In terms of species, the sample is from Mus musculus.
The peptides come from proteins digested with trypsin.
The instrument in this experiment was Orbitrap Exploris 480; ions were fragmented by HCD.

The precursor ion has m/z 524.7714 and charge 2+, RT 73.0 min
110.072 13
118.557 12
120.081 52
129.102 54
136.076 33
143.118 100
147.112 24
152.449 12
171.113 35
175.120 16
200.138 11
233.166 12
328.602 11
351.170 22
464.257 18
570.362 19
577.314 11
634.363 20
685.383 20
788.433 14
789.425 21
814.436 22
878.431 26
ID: GLEDGLLGM[+15.9949]K
Reliability: 0.99
Modifications: oxidation on M9
Error: +1.1 ppm
Share of listed intensity explained: 59%
Bond coverage: 5 of 9
Species: Mus musculus
Stretches of unproven order: G1-L2, E3-D4, G5-L6, G8-M9
Interpreted peaks: y1 147.11; y3 351.17; y4 464.26; y6 634.36; y8 878.43; b2 171.11; y1-H2O 129.10; y6-CH4SO 570.36; y8-CH4SO 814.44; a2 143.12